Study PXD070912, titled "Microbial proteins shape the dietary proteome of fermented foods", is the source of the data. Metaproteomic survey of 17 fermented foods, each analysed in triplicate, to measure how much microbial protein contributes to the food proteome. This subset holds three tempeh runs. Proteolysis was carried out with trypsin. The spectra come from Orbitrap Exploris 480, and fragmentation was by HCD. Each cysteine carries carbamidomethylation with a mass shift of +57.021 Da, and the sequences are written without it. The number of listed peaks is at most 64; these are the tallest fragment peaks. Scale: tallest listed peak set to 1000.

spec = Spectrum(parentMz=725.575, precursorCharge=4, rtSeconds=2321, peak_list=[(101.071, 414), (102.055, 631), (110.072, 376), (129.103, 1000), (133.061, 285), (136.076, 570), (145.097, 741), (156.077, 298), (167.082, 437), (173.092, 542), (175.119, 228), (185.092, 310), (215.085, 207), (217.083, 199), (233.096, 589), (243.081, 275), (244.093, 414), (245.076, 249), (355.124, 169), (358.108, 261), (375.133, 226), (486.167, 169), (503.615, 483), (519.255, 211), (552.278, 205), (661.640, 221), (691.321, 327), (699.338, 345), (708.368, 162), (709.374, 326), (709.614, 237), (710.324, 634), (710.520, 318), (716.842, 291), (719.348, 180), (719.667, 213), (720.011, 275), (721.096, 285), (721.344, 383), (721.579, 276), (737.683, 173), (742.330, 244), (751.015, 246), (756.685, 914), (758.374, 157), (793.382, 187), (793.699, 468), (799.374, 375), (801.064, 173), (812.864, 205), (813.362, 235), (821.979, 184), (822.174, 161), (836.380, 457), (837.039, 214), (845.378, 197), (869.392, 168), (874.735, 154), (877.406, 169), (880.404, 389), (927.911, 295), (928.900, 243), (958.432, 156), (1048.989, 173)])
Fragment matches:
552.278,y6+
519.255,y10++
691.321,y13++
812.864,y15++
927.911,y17++
661.640,y18+++
699.338,y19+++
129.103,y1-H2O+
243.081,b2-H2O+
358.108,b3-H2O+
486.167,b4-H2O+
102.055,a1+
233.096,a2+
375.133,MDQ internal
101.071,immonium Q
136.076,immonium Y
813.362,y15++ M+1
Proposed peptide: EMDQQGNLKTENETQDNDQKGYGGAK as its M+1 isotope
P(correct): 0.35
Runners-up: EMDQQGN[Deamidated]LKTENETQDNDQKGYGGAK 0.30; EMDQQ[Deamidated]GNLKTENETQDNDQKGYGGAK 0.10; EMDQQGNLKTEN[Deamidated]ETQDNDQKGYGGAK 0.05; another sequence or form 0.20